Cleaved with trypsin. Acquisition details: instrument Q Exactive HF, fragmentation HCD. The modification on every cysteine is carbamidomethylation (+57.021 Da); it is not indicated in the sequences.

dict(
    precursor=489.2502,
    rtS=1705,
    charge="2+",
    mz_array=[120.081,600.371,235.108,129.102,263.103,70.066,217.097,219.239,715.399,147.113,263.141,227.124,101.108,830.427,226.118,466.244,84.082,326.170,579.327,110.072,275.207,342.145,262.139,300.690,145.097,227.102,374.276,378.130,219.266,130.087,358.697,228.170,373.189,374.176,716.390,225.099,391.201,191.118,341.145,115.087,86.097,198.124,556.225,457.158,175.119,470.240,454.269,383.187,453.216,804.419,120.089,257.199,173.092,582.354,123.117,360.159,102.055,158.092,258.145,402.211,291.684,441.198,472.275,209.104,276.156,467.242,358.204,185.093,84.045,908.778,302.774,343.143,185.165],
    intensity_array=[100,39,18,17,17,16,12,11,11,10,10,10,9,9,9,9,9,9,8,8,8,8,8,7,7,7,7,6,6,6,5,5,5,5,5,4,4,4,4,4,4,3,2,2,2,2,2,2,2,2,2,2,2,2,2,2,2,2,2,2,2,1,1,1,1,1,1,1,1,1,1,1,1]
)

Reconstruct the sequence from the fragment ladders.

Neutral mass 976.486 Da (precursor m/z 489.2502, 2+).

y ladder, read from the C-terminal end, beginning with water plus a proton (19.018):
y1 147.113: +128.095 = K
y2 275.207: +128.094 = K
y3 374.276: +99.069 = V
y5 600.371: +226.095 = perhaps E + P (order unknown)
y6 715.399: +115.028 = D
y7 830.427: +115.028 = D
Spacing between the final y ion and MH+: 147.07 = F

b series, read from the N-terminus, beginning at a proton (1.007):
b2 263.103: +262.096 = perhaps D + F, or M + M (order unknown)
b3 378.130: +115.027 = D

Sequence with mass gaps: FDD<226.095>VKK.

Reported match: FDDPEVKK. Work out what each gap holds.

The gap of 226.095 is PE, calculated 226.095.
Its calculated mass is 976.487 Da, and the precursor gives 976.486.

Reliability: 0.99
Identified fragments:
m/z 147.113: y(1)
m/z 275.207: y(2)
m/z 374.276: y(3)
m/z 600.371: y(5)
m/z 300.690: y(5)²⁺
m/z 715.399: y(6)
m/z 358.204: y(6)²⁺
m/z 830.427: y(7)
m/z 263.103: b(2)
m/z 378.130: b(3)
m/z 129.102: y(1)-H2O
m/z 130.087: y(1)-NH3
m/z 257.199: y(2)-H2O
m/z 291.684: y(5)-H2O²⁺
m/z 235.108: a(2)
m/z 227.102: internal-PE
m/z 228.170: internal-VK
m/z 326.170: internal-PEV
m/z 441.198: internal-DPEV
m/z 454.269: internal-PEVK
m/z 457.158: internal-DDPE
m/z 70.066: immonium P
m/z 84.045: immonium E-H2O
m/z 84.082: immonium K-NH3
m/z 101.108: immonium K
m/z 102.055: immonium E
m/z 120.081: immonium F